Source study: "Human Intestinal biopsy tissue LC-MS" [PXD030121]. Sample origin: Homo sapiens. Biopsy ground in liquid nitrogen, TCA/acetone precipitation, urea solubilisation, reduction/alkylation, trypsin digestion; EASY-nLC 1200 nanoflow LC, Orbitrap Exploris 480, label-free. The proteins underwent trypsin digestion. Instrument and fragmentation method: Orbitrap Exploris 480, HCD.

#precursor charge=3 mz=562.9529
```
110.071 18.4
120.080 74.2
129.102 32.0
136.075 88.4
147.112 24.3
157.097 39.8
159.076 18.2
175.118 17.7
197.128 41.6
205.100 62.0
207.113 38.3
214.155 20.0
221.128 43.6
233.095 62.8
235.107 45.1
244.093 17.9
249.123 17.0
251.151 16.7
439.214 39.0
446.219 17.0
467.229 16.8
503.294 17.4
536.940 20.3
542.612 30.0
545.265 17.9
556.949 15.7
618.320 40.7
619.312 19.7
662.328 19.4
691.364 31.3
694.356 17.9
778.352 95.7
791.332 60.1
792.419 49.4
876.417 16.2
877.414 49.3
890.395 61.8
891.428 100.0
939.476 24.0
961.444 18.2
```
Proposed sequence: QLNEINYEDHK[+43.0058]LK 40%
Observed mass: 1685.837 Da
Matched peaks: 136.075 [Y immonium], 129.102 [y1-H2O], 147.112 [y1], 214.155 [a2], 110.071 [H immonium], 545.265 [y8(2+)], 694.356 [b6-H2O], 467.229 [b4-H2O], 556.949 [precursor-H2O(3+)]